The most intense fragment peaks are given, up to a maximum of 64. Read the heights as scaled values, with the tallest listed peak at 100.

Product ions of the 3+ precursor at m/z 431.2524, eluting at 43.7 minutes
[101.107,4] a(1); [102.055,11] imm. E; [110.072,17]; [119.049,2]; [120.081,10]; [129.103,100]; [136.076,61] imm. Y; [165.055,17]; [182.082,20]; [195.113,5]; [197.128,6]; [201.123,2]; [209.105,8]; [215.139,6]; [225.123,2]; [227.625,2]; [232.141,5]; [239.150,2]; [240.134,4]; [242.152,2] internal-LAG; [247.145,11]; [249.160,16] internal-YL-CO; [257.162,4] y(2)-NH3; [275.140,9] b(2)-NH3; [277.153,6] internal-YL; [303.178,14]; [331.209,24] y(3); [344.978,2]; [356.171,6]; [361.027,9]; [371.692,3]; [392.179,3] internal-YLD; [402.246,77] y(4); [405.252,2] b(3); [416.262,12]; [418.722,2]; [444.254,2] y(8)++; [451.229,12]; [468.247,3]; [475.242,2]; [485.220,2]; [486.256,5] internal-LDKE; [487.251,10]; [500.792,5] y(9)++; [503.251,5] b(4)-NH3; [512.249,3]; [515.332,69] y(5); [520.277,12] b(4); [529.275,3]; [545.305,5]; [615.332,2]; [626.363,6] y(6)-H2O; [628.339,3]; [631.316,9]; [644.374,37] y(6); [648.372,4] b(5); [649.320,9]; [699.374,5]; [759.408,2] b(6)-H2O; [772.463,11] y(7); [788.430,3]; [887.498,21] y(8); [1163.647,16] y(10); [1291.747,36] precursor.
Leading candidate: KYLDKELAGRV - 99%
Modifications: none
Formula: C58H98N16O17
Calculated monoisotopic mass: 1290.7296 Da
Mass error: +4.5 ppm
Explained intensity: 57%
Cleavages seen: 8 of 10
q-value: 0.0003
Source protein: Golgi-associated PDZ and coiled-coil motif-containing protein (GOPC, Q9HD26)
Location: 208-218
Precursor neutral mass: 1290.735 Da
Residues whose order the peaks leave open: G9-V11

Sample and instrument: Origin (species): Homo sapiens. Experimental condition: extract: MHC class I immunoprecipitated peptides. The peptides were measured without protease digestion. Data acquired on orbitrap.